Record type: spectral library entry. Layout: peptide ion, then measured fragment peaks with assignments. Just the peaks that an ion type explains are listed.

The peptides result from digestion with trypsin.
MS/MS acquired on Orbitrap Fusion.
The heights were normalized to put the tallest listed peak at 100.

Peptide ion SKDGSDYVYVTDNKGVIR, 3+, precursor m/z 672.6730
175.118(8) (y1+)
198.123(7) (b2-H2O+)
199.107(3) (b2-NH3+)
216.134(29) (b2+)
235.144(5) (internal YV-CO)
263.139(4) (internal YV)
288.203(3) (y2+)
313.150(4) (b3-H2O+)
331.161(12) (b3+)
343.719(10) (y6++)
375.114(6) (internal DGSD)
401.232(4) (y7++)
423.151(2) (internal GSDY)
444.293(20) (y4+)
451.756(12) (y8++)
501.290(8) (y9++)
572.387(6) (y5+)
582.822(17) (y10++)
590.242(5) (b6+)
632.355(7) (y11++)
643.661(10) (y17+++)
666.669(10) (precursor-H2O+++)
667.003(16) (precursor-NH3+++)
686.430(19) (y6+)
713.888(12) (y12++)
753.304(11) (b7+)
771.399(7) (y13++)
784.425(3) (y7-NH3+)
801.457(19) (y7+)
814.916(7) (y14++)
834.921(2) (y15-NH3++)
843.427(32) (y15++)
852.372(25) (b8+)
884.491(3) (y8-H2O+)
885.477(7) (y8-NH3+)
891.935(7) (y16-H2O++)
892.433(10) (y16-NH3++)
900.940(100) (y16++)
984.545(3) (y9-NH3+)
997.423(3) (b9-H2O+)
1001.571(32) (y9+)
1015.434(18) (b9+)
1114.498(5) (b10+)
1147.613(3) (y10-NH3+)
1164.633(46) (y10+)
1263.702(9) (y11+)
1330.571(3) (b12+)
Estimated probability: 99%

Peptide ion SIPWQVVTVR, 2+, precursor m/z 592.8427
159.092(1) (W immonium)
173.128(25) (a2+)
175.118(3) (y1+)
201.123(5) (b2+)
256.144(14) (internal PW-CO)
274.186(1) (y2+)
284.139(25) (internal PW)
315.145(2) (internal WQ)
375.235(5) (y3+)
412.198(13) (internal PWQ)
444.258(4) (y7++)
474.304(11) (y4+)
484.272(4) (y8-NH3++)
492.785(100) (y8++)
511.267(4) (internal PWQV)
573.372(20) (y5+)
610.334(2) (internal PWQVV)
684.401(2) (y6-NH3+)
701.430(48) (y6+)
887.508(15) (y7+)
984.560(27) (y8+)
Estimated probability: 99%